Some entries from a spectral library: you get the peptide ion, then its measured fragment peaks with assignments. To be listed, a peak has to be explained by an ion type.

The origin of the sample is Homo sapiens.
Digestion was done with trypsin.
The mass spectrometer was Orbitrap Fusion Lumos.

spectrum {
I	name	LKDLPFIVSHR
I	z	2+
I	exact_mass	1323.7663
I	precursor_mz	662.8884
         m/e      rel_int          Ion
======================================
     120.080          113   immonium F
     158.093           46       y1-NH3
     175.118          273           y1
     242.185          126           b2
     312.176           50           y2
     357.211          229           b3
     428.238           63         y7²⁺
     470.297          103           b4
     498.281           69           y4
     611.358           64           y5
     855.482          999           y7
     968.561          127           y8
    1083.591          431           y9
}
Estimated probability: 0.99

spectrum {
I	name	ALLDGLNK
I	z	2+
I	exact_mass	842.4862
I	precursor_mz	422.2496
         m/e      rel_int          Ion
======================================
     129.102          121       y1-H2O
     130.086           20       y1-NH3
     143.118           55 GL-CO internal
     147.113           57           y1
     157.133          999           a2
     171.113           35  GL internal
     185.128          294           b2
     199.180          131 LL-CO internal
     201.123           27 LD-CO internal
     227.175           42  LL internal
     228.134           15  LN internal
     229.118           47  LD internal
     243.144           28       y2-H2O
     244.129           86       y2-NH3
     261.156          303           y2
     285.156           21 GLN internal
     286.140          186 LDG internal
     374.238           35           y3
     399.224           37 LLDG internal
     400.182           28 DGLN internal
     414.237           16       y4-NH3
     431.261          298           y4
     528.279           27       y5-H2O
     546.288          371           y5
     641.362           48       y6-H2O
     642.350           35       y6-NH3
     659.370          646           y6
     772.455           45           y7
}
Estimated probability: 0.99

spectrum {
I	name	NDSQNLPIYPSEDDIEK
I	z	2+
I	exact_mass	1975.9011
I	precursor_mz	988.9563
         m/e      rel_int          Ion
======================================
     183.148           54 LP-CO internal
     211.143           66  LP internal
     216.097           63  SQ internal
     228.133           43  NL internal
     230.076          176           b2
     243.107           71  QN internal
     299.097           68       b3-H2O
     317.109           35           b3
     330.140           87 SQN internal
     374.208           48 PIY internal
     427.156           76       b4-H2O
     429.159           50 PSED internal
     443.222           57 SQNL internal
     445.167           72           b4
     504.265           82           y4
     542.183          105       b5-NH3
     544.188          159 PSEDD internal
     559.209          145           b5
     619.291           57           y5
     654.278           35       b6-H2O
     655.268          140       b6-NH3
     657.271           76 PSEDDI internal
     672.292          215           b6
     748.332           54           y6
     835.366           60           y7
     914.409           48       y8-H2O
     915.401           33       y8-NH3
     932.418          763           y8
    1077.468           42       y9-H2O
    1095.481          319           y9
    1208.566           53          y10
    1287.607           46      y11-H2O
    1305.618          999          y11
    1418.701           56          y12
}
Estimated probability: 0.99